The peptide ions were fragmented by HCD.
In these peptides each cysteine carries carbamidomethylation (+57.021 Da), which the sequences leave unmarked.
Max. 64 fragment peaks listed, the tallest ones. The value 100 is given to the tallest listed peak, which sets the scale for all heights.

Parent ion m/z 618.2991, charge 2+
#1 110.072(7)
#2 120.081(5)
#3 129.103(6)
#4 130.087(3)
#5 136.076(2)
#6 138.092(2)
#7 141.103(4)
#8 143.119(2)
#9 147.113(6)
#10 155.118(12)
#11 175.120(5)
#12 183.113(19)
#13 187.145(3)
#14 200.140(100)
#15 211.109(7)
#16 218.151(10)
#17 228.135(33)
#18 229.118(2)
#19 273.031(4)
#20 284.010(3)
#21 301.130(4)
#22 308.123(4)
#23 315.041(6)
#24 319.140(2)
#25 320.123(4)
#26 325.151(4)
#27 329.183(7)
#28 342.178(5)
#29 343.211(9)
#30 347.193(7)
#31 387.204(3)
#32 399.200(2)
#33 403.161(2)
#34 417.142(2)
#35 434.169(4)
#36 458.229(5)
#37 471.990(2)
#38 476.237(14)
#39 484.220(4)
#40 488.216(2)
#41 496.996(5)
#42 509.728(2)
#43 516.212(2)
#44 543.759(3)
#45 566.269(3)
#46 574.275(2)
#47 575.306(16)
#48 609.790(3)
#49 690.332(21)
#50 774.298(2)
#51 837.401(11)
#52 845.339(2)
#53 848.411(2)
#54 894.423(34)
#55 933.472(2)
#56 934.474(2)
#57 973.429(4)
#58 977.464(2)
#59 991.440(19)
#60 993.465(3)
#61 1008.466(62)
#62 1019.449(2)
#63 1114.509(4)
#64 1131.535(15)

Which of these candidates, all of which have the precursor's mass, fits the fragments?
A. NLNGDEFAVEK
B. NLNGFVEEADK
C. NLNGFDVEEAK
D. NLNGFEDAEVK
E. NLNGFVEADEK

C (NLNGFDVEEAK).

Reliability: firm
Peak assignments: {"120.081": "imm F", "129.103": "y1-H2O+", "130.087": "y1-NH3+", "147.113": "y1+", "200.140": "a2+", "211.109": "b2-NH3+", "218.151": "y2+", "228.135": "b2+", "229.118": "internal VE", "319.140": "internal NGF", "320.123": "internal GFD", "325.151": "b3-NH3+", "329.183": "y3-H2O+", "342.178": "b3+", "347.193": "y3+", "399.200": "b4+", "434.169": "internal NGFD", "458.229": "y4-H2O+", "476.237": "y4+", "575.306": "y5+", "609.790": "precursor-NH3++", "690.332": "y6+", "837.401": "y7+", "894.423": "y8+", "991.440": "y9-NH3+", "1008.466": "y9+"}